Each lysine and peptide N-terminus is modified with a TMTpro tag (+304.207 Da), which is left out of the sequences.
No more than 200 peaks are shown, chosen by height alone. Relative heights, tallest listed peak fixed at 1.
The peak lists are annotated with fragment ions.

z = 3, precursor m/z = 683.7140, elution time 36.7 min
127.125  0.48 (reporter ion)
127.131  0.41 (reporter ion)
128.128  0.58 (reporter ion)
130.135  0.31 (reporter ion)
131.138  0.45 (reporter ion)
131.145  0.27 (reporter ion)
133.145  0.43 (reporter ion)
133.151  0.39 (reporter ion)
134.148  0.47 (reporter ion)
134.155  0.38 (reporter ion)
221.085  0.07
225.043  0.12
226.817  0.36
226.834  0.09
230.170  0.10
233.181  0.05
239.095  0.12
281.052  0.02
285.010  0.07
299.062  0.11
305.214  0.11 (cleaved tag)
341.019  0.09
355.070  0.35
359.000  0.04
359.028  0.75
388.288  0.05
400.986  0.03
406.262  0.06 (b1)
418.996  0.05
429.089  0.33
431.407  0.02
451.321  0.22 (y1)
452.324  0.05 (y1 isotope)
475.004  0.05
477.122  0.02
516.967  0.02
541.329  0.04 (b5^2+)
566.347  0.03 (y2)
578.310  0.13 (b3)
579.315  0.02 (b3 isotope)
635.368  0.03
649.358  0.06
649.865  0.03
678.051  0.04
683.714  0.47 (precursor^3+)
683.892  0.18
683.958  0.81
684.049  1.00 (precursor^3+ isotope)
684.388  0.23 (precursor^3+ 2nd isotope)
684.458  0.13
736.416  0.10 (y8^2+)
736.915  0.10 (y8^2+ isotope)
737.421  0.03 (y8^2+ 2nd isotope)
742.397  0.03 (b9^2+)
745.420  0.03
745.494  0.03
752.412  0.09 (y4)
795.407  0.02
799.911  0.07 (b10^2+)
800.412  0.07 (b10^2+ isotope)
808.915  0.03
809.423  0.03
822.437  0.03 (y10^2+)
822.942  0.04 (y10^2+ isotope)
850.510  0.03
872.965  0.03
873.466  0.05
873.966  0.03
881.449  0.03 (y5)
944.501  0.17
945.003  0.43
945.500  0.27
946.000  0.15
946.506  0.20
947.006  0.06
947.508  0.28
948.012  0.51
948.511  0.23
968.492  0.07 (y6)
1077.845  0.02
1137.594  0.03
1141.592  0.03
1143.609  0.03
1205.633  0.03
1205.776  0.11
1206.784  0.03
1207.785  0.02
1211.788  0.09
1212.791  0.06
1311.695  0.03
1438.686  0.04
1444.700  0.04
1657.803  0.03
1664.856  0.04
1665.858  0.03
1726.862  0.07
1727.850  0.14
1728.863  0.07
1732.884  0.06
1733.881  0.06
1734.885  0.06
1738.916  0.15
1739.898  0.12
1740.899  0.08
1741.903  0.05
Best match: TGDAKSEGEDK
Assignment confidence: very likely, 90%
Mods: only the fixed ones; Chemical formula: C68[13C]21H148N16[15N]6O31; Calculated mass: 2048.1207 Da; Explained intensity: 46%; Bonds covered: 7 of 10; From protein: Uncharacterized protein (Bd2058, Q6MLF3); Protein positions: 338-348; Order taken from the database: G2-D3, A4-K5, G8-E9

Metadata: The biological material was derived from Bdellovibrio bacteriovorus HD100. Sample conditions: strain: HD100 and K-12 MG1655; material: cell pellet; genotype: wild type; medium: Ca/HEPES buffer. The enzyme used for digestion was trypsin. What were the spectra measured on? Orbitrap Fusion Lumos.